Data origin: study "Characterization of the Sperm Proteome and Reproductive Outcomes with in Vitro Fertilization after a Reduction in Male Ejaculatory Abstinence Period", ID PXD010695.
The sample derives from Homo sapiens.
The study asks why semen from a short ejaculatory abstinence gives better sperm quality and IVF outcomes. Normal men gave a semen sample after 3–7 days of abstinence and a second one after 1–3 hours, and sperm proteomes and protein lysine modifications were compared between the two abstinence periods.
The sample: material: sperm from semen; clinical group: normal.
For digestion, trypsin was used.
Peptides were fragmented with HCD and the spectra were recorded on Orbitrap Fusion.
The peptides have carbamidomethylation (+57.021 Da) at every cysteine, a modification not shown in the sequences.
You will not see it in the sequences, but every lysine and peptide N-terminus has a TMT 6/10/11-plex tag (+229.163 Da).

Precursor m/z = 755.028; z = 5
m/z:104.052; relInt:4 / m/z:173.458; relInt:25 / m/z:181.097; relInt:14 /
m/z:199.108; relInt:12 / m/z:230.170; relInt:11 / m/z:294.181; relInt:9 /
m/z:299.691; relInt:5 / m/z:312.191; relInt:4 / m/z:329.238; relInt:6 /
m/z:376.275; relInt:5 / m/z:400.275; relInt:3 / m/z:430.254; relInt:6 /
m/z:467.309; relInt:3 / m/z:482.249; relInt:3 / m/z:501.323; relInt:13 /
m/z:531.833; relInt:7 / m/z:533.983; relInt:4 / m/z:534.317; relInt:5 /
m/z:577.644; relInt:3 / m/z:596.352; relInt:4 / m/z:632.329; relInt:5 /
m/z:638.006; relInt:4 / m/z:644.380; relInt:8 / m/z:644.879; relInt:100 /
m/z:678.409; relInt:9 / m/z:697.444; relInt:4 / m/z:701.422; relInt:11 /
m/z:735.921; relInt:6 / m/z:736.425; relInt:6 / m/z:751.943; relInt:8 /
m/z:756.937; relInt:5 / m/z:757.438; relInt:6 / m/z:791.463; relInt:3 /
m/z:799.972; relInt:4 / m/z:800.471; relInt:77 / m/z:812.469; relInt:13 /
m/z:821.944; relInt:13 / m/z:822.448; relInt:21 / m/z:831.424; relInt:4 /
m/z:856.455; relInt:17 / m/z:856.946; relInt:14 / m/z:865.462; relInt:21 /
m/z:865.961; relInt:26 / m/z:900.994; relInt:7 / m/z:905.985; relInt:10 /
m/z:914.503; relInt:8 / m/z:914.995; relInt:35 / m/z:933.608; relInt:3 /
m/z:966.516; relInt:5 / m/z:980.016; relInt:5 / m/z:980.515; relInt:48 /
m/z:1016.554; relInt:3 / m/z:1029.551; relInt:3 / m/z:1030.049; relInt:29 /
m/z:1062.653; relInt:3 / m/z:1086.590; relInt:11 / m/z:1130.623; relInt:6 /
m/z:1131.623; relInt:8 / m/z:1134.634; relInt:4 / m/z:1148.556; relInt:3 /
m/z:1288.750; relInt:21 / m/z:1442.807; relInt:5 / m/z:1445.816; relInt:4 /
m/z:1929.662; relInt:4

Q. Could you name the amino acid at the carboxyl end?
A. Lysine (K)

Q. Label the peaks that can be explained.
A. 104.052 [M immonium] | 181.097 [int TP-H2O] | 199.108 [int TP] | 230.170 [whole tag] | 294.181 [int LPT-H2O] | 312.191 [int LPT] | 329.238 [b1] | 376.275 [y1] | 400.275 [b2] | 430.254 [y7+++] | 467.309 [y4++] | 501.323 [b3] | 531.833 [y5++] | 533.983 [y10+++] | 534.317 [y10+++ 13C] | 596.352 [y6++] | 644.879 [y7++] | 678.409 [b8++] | 697.444 [b5] | 701.422 [y8++] | 735.921 [b9++] | 736.425 [b9++ 13C] | 751.943 [y9++] | 791.463 [y10-H2O++] | 800.471 [y10++] | 812.469 [b6] | 821.944 [b11++] | 822.448 [b11++ 13C] | 856.455 [b12-H2O++] | 856.946 [b12-NH3++] | 865.462 [b12++] | 865.961 [b12++ 13C] | 905.985 [b13-H2O++] | 914.995 [b13++] | 933.608 [y4] | 980.515 [b14++] | 1030.049 [b15++] | 1062.653 [y5] | 1086.590 [b16++] | 1288.750 [y7]

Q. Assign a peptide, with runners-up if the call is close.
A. {"VATPVDWKDGDSVMVLPTIPEEEAKK": "99%"}

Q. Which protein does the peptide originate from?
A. Peroxiredoxin-6 (PRDX6, P30041), residues 175 to 200.